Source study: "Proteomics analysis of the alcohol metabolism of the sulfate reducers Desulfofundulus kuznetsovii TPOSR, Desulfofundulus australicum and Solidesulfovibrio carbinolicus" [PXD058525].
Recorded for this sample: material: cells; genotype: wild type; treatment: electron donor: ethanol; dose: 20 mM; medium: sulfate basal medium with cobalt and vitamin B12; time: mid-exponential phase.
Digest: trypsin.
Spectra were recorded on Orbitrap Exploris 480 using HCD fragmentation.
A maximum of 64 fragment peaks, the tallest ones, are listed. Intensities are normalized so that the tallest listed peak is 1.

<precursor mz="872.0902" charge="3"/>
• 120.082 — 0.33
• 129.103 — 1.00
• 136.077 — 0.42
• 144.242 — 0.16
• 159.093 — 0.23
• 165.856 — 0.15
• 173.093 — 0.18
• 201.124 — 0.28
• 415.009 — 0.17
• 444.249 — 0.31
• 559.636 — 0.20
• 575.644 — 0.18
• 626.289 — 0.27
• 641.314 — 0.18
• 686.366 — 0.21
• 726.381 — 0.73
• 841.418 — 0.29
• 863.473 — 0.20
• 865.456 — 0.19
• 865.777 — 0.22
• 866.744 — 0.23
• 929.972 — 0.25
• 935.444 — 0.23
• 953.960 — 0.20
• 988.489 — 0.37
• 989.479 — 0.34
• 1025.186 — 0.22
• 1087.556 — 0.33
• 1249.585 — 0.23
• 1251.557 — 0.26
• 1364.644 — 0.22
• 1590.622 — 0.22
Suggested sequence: FKIEYDPENDLYVFDPANPAEK
Confidence: highly likely
Modifications: none; Molecular formula: C121H172N26O39; Theoretical neutral mass: 2613.2275 Da; Intensity explained: 50%; Bonds covered: 7 of 21; Source protein: Uncharacterized protein (C3Y92_20585, A0A4P6HS23); Location: 99-120; Order not shown by the fragments: F1-D10, P16-N18, P19-K22
Fragment matches:
120.082  immonium F
129.103  y1-H2O
136.077  immonium Y
444.249  y4
626.289  b10 2+
726.381  y7
841.418  y8
988.489  y9
1087.556  y10
1251.557  b10
1364.644  b11